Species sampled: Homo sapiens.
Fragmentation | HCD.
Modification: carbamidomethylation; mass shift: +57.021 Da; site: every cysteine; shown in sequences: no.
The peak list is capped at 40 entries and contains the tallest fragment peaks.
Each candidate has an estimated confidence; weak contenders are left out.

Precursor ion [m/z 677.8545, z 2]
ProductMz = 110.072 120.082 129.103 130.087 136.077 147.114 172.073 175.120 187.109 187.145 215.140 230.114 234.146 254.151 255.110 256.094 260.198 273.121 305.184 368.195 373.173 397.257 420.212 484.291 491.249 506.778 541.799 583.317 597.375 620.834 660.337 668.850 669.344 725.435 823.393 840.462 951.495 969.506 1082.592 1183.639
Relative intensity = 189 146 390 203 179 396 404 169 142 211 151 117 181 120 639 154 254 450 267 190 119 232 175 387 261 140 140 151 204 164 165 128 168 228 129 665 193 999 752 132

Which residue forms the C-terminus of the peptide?
Lysine, i.e. K.

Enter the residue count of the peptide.
Length: 12 residues.

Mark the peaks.
147.114 is y1 +K, 260.198 is y2 +L, 397.257 is y3 +H, 484.291 is y4 +S, 597.375 is y5 +L, 725.435 is y6 +Q, 840.462 is y7 +D, 969.506 is y8 +E, 1082.592 is y9 +L, 541.799 is y9++, 1183.639 is y10 +T, 620.834 is y11++ +G, 172.073 is b2 +NG, 273.121 is b3 +T, 129.103 is y1-H2O, 130.087 is y1-NH3, 951.495 is y8-H2O, 583.317 is y10-H2O++, 255.110 is b3-H2O, 256.094 is b3-NH3, 368.195 is b4-H2O, 668.850 is prec-H2O++, 669.344 is prec-NH3++, 187.145 is int. TL-CO, 215.140 is int. TL, 110.072 is imm(H)

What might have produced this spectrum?
NGTLEDQLSHLK
Reliability: very high, 99%

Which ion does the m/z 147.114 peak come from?
m/z 147.114 corresponds to y1, i.e. the last residue (K), charge 1+.

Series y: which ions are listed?
y1, y2, y3, y4, y5, y6, y7, y8, y9, y10 and y11.

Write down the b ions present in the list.
b2 and b3.